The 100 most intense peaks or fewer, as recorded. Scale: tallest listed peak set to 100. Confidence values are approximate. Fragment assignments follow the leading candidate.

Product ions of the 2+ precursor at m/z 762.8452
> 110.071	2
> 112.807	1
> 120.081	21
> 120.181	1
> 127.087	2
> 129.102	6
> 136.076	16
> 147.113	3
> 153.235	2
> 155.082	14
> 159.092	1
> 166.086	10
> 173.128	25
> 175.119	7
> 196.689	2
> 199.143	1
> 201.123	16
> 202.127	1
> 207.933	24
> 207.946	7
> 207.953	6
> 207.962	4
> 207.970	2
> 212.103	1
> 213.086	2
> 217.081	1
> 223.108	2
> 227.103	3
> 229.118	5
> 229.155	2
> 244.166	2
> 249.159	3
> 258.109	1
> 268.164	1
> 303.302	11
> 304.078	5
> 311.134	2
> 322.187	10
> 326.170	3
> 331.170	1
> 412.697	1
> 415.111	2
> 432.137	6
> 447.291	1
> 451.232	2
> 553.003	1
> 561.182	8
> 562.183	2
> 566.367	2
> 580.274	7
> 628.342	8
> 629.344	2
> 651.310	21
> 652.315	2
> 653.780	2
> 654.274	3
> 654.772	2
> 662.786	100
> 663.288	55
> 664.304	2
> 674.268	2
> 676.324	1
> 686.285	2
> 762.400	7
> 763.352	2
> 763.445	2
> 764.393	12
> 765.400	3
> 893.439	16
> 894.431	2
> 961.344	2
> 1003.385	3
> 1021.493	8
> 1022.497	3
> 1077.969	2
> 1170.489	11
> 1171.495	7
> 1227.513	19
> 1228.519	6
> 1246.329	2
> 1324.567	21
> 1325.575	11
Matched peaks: 662.786 y11²⁺, 663.288 y11²⁺ M+1, 173.128 a2, 1324.567 y11, 120.081 imm F, 651.310 y5, 1227.513 y10, 201.123 b2, 893.439 y7, 155.082 internal-PG, 1170.489 y9, 1325.575 y11 M+1, 322.187 y2, 1021.493 y8, 561.182 internal-PGC[Methylthio]QE, 580.274 y4, 1171.495 y9 M+1, 175.119 y1, 1228.519 y10 M+1, 432.137 internal-PGC[Methylthio]Q, 304.078 internal-PGC[Methylthio], 654.274 y11-NH3²⁺, 1022.497 y8 M+1, 562.183 internal-PGC[Methylthio]QE M+1, 127.087 internal-PG-CO, 652.315 y5 M+1, 654.772 y11-NH3²⁺ M+1, 653.780 y11-H2O²⁺, 451.232 y3, 674.268 internal-PGC[Methylthio]QEI, 268.164 internal-LPG, 258.109 internal-QE, 202.127 b2 M+1
ID: SLPGC[Methylthio]QEIAEEFR
Confidence: 0.99
Not ruled out: none in contention
PTMs: methylthio (MMTS) blocking on C5
Monoisotopic mass: 1523.6748 Da
Precursor error: +0.7 ppm
Matched intensity: 70%
Bonds covered: 10 of 12
Observed mass: 1523.676 Da
Residues whose order the peaks leave open: S1-L2, E7-I8

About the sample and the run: The sample material stems from Mus musculus. Sample details: strain: TSGFP trophoblast stem cell line; material: trophoblast stem cells; genotype: Tbl1x-3xFlag overexpression; treatment: PD0325901; dose: 3 µM; extract: anti-FLAG co-immunoprecipitation of nuclear extract, on-bead digest; method: Q Exactive HF. Proteolytic enzyme: trypsin. The data were collected using HCD fragmentation.